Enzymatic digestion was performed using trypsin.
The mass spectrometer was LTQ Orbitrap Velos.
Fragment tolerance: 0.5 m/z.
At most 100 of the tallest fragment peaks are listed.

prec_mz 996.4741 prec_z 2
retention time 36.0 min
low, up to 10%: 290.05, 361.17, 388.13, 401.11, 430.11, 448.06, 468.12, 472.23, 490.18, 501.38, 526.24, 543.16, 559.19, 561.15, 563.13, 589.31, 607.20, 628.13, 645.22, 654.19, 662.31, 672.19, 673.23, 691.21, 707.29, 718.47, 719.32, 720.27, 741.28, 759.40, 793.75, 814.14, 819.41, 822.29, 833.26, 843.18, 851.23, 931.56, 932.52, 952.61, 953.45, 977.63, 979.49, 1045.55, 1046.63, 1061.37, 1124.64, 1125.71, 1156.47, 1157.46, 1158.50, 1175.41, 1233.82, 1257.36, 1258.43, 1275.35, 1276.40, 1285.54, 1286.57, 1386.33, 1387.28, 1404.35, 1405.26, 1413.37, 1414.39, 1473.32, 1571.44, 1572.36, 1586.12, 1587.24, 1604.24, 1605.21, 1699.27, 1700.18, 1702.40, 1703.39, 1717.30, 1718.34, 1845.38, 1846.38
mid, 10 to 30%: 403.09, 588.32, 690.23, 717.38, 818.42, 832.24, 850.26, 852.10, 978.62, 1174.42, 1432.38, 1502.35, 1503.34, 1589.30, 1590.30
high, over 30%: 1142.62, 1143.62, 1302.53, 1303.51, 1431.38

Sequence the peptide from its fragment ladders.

Precursor record: m/z 996.4741 | charge 2+ | neutral mass 1990.934 Da.

y ions, from the C-terminus, starting at water plus a proton (19.018):
y 388.13: +369.11 = an unassigned stretch
y 501.38: +113.25 = L/I
y 588.32: +86.94 = S
y 717.38: +129.06 = E
y 818.42: +101.04 = T
y 931.56: +113.14 = L/I
y 1045.55: +113.99 = N
y 1142.62: +97.07 = P
y 1302.53: +159.91 = C(+57.02)
End of the y ladder to MH+: 689.41 = an unassigned stretch

The b series is read from the N-terminus and starts from a proton (1.007):
b2 290.05: +289.04 = maybe C(+57.02) + E; order not shown
b3 403.09: +113.04 = L/I
b4 490.18: +87.09 = S
b5 561.15: +70.97 = A
b6 690.23: +129.08 = E
b7 850.26: +160.03 = C(+57.02)
b9 1061.37: +211.11 = maybe N + P; order not shown
b10 1174.42: +113.05 = L/I
b11 1275.35: +100.93 = T

Partial sequence: [289.04 Da]LSAEC[Carbamidomethyl]PNLTESL[369.11 Da]. L is written for L/I.

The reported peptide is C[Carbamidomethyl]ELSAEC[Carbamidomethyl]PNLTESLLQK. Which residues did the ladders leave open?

289.04: C[Carbamidomethyl]E, 289.073 by calculation
369.11: LQK, 369.238 by calculation
Calculated mass 1990.934 Da; observed 1990.934 Da.

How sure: 0.99
Fragment matches:
m/z 290.05: b2
m/z 388.13: y3
m/z 403.09: b3
m/z 490.18: b4
m/z 501.38: y4
m/z 543.16: b5-H2O
m/z 561.15: b5
m/z 588.32: y5
m/z 589.31: y5 iso1
m/z 672.19: b6-H2O
m/z 690.23: b6
m/z 691.21: b6 iso1
m/z 717.38: y6
m/z 718.47: y6 iso1
m/z 818.42: y7
m/z 819.41: y7 iso1
m/z 822.29: a7
m/z 832.24: b7-H2O
m/z 850.26: b7
m/z 851.23: b7 iso1
m/z 852.10: y15(2+)
m/z 931.56: y8
m/z 932.52: y8 iso1
m/z 1045.55: y9
m/z 1046.63: y9 iso1
m/z 1061.37: b9
m/z 1142.62: y10
m/z 1143.62: y10 iso1
m/z 1156.47: b10-H2O
m/z 1157.46: b10-NH3
m/z 1158.50: b10-NH3 iso1
m/z 1174.42: b10
m/z 1175.41: b10 iso1
m/z 1257.36: b11-H2O
m/z 1275.35: b11
m/z 1276.40: b11 iso1
m/z 1285.54: y11-NH3
m/z 1286.57: y11-NH3 iso1
m/z 1302.53: y11
m/z 1303.51: y11 iso1